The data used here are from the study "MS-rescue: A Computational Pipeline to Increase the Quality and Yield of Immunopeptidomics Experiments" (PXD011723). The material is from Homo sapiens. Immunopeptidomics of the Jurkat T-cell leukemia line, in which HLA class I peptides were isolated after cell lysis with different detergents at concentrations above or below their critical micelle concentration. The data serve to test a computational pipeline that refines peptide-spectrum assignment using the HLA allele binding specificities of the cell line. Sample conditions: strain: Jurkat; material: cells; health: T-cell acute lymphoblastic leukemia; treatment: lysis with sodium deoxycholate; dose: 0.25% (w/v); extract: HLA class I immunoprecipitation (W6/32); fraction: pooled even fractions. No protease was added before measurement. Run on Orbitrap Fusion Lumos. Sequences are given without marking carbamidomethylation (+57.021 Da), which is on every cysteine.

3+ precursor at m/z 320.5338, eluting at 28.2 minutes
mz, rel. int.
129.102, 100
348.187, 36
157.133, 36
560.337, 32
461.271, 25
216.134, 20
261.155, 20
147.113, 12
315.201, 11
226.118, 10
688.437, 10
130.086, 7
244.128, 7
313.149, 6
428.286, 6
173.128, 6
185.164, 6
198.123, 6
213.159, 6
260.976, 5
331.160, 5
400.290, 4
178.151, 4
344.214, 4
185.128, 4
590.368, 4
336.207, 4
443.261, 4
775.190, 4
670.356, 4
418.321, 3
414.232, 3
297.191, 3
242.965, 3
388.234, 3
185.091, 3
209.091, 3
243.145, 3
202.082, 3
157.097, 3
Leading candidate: ALSKVISNK
Estimated confidence: 0.99
Elemental formula: C42H78N12O13
Monoisotopic mass: 958.5811 Da
Intensity explained: 85%
Organism: Homo sapiens
Observed mass: 958.580 Da
Residues the ladder does not order: A1-L2
Fragment annotation: 147.11 = y1, 261.16 = y2, 348.19 = y3, 461.27 = y4, 560.34 = y5, 688.44 = y6, 388.23 = y7++, 185.13 = b2, 129.10 = y1-H2O, 130.09 = y1-NH3, 243.15 = y2-H2O, 244.13 = y2-NH3, 331.16 = y3-NH3, 443.26 = y4-H2O, 336.21 = y6-NH3++, 157.13 = a2, 185.16 = int(VI-CO), 198.12 = int(SK-H2O), 202.08 = int(SN), 213.16 = int(VI), 216.13 = int(SK), 297.19 = int(SKV-H2O), 315.20 = int(SKV), 414.23 = int(VISN), 428.29 = int(LSKV)